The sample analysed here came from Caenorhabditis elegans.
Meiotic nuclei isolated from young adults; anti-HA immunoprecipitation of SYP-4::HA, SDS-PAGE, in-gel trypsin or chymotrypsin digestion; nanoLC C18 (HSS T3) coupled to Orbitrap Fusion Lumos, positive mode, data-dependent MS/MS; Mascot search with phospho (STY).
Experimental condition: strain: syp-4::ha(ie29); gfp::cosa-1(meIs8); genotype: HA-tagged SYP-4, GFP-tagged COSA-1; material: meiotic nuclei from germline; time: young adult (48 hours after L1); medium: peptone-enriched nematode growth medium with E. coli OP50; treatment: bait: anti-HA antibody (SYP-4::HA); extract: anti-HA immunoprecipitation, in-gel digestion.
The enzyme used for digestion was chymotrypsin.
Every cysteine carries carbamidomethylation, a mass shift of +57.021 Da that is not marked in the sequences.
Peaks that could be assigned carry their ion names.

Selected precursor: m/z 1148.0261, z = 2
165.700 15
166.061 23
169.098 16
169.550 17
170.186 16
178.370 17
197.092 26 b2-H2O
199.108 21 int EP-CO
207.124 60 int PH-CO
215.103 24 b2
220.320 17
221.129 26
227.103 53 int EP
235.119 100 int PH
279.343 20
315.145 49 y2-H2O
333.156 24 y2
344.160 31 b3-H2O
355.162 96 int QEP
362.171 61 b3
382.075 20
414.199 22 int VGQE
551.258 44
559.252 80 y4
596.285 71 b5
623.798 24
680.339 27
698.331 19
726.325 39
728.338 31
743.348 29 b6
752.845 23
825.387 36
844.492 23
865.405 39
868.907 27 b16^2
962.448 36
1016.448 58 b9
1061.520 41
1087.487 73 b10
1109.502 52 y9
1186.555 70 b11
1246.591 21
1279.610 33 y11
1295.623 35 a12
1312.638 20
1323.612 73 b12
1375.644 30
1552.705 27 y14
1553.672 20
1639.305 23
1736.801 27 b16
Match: [Acetyl]-ATFPHFGTDAVHVGQEPEQW (0.99)
PTMs: acetylation on the N-terminus; Chemical formula: C105H143N27O32; Calculated mass: 2294.0392 Da; Mass error: -0.7 ppm; Intensity explained: 64%; Bonds covered: 10 of 19; From protein: cystathionine gamma-lyase (cth-1, O45391); Position in protein: 2-21; Organism: Caenorhabditis elegans; Measured neutral mass: 2294.038 Da